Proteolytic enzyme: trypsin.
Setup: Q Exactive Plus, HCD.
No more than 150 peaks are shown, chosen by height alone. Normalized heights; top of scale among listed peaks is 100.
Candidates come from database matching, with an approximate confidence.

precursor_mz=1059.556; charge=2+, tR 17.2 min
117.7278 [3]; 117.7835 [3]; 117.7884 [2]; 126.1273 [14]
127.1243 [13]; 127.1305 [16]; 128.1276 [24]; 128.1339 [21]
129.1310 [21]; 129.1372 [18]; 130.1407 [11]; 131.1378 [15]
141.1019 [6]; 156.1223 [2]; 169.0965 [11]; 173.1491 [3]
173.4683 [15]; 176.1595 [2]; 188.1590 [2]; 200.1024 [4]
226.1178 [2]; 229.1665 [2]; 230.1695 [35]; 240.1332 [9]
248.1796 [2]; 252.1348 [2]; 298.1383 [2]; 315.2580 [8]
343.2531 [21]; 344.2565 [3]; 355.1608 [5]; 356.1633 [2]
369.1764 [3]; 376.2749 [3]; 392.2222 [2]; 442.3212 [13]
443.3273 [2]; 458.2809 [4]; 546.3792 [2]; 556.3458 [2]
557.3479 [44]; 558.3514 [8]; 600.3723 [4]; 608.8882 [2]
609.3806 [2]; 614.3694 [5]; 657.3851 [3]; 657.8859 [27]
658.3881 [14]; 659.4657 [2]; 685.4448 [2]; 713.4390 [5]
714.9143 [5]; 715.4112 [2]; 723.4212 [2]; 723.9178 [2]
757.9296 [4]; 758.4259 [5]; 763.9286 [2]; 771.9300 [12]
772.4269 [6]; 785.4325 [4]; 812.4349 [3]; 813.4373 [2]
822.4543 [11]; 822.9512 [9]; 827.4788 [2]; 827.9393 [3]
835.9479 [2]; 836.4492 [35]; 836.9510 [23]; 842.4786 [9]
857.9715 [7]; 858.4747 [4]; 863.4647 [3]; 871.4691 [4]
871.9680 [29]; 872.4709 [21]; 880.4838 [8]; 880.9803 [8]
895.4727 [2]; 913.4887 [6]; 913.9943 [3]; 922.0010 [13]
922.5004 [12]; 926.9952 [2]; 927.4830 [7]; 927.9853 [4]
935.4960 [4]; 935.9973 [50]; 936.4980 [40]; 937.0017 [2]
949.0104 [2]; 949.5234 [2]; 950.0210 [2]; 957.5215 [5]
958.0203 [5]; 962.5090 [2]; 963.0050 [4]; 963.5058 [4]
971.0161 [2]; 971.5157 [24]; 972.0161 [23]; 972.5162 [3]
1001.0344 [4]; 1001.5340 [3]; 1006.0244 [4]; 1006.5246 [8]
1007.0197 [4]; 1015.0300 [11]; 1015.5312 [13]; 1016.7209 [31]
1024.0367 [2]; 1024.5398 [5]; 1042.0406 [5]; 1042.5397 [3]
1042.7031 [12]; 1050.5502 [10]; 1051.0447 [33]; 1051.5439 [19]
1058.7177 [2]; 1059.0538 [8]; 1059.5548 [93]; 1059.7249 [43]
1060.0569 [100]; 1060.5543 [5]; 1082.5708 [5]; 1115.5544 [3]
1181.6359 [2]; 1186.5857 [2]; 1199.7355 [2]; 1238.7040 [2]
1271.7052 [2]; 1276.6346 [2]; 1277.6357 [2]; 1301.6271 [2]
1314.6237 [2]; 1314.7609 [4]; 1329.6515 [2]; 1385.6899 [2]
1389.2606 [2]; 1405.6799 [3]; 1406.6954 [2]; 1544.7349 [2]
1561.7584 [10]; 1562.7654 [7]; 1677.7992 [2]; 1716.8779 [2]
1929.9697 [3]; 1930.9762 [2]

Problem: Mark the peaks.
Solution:
1276.6346 → y10+
1405.6799 → y11+
1561.7584 → y13+
343.2531 → b1+
442.3212 → b2+
557.3479 → b3+
614.3694 → b4+
713.4390 → b5+
842.4786 → b6+
1199.7355 → b7+
1314.7609 → b8+
657.8859 → b8++
771.9300 → b10++
836.4492 → b11++
871.9680 → b12++
935.9973 → b13++
971.5157 → b14++
1015.0300 → b15++
1544.7349 → y13-NH3+
827.9393 → b11-NH3++
926.9952 → b13-H2O++
927.4830 → b13-NH3++
962.5090 → b14-H2O++
963.0050 → b14-NH3++
1006.0244 → b15-H2O++
1006.5246 → b15-NH3++
315.2580 → a1+
685.4448 → a5+
1050.5502 → precursor-H2O++
1051.0447 → precursor-NH3++
1059.5548 → precursor++
200.1024 → int(AQ)
230.1695 → whole tag
126.1273 → reporter
127.1243 → reporter
127.1305 → reporter
128.1276 → reporter
128.1339 → reporter
129.1310 → reporter
129.1372 → reporter
130.1407 → reporter
131.1378 → reporter
344.2565 → b1+ isotope
443.3273 → b2+ isotope
558.3514 → b3+ isotope
658.3881 → b8++ isotope
772.4269 → b10++ isotope
836.9510 → b11++ isotope
872.4709 → b12++ isotope
927.9853 → b13-NH3++ isotope
936.4980 → b13++ isotope
937.0017 → b13++ 2nd isotope
963.5058 → b14-NH3++ isotope
972.0161 → b14++ isotope
972.5162 → b14++ 2nd isotope
1007.0197 → b15-NH3++ isotope
1015.5312 → b15++ isotope
1051.5439 → precursor-NH3++ isotope
1060.0569 → precursor++ isotope
1060.5543 → precursor++ 2nd isotope
1277.6357 → y10+ isotope
1406.6954 → y11+ isotope
1562.7654 → y13+ isotope

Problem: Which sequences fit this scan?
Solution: [+229.1629]-LVDGVEK[+229.1629]DNNEAQASA
Confidence: very strong, 99%
Could also be: none

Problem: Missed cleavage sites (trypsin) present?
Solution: After K7; 1 in total.